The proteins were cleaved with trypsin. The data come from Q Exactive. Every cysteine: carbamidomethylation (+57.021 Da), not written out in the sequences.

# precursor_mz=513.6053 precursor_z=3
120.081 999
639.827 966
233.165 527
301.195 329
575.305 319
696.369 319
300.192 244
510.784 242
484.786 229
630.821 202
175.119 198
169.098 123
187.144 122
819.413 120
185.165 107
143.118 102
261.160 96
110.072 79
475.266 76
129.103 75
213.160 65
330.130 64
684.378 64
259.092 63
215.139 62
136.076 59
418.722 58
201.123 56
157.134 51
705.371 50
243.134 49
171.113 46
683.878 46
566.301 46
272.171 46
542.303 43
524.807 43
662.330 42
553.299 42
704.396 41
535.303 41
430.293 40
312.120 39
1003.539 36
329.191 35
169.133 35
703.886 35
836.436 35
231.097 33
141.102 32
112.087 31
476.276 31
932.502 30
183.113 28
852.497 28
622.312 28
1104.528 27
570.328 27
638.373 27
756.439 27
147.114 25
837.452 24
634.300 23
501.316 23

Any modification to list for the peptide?
No, none to report.

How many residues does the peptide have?
It has 12 residues.

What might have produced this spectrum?
FLEEAINYEVRR
Match confidence: confident
Alternatives: none in contention

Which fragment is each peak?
{"immonium R-NH3": 112.087, "immonium F": 120.081, "immonium Y": 136.076, "y1": 175.119, "internal LE-CO": 215.139, "internal EE-CO": 231.097, "a2": 233.165, "internal LE": 243.134, "internal EE": 259.092, "b2": 261.160, "internal EEA-H2O": 312.120, "internal EEA": 330.130, "y6^2+": 418.722, "y3": 430.293, "y7^2+": 475.266, "y8^2+": 510.784, "y4-NH3": 542.303, "y9-H2O^2+": 566.301, "y9^2+": 575.305, "y10-H2O^2+": 630.821, "y10^2+": 639.827, "y11^2+": 696.369, "y5-NH3": 705.371, "y6-NH3": 819.413, "y6": 836.436, "y7-NH3": 932.502, "y8-NH3": 1003.539}

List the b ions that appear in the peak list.
b2.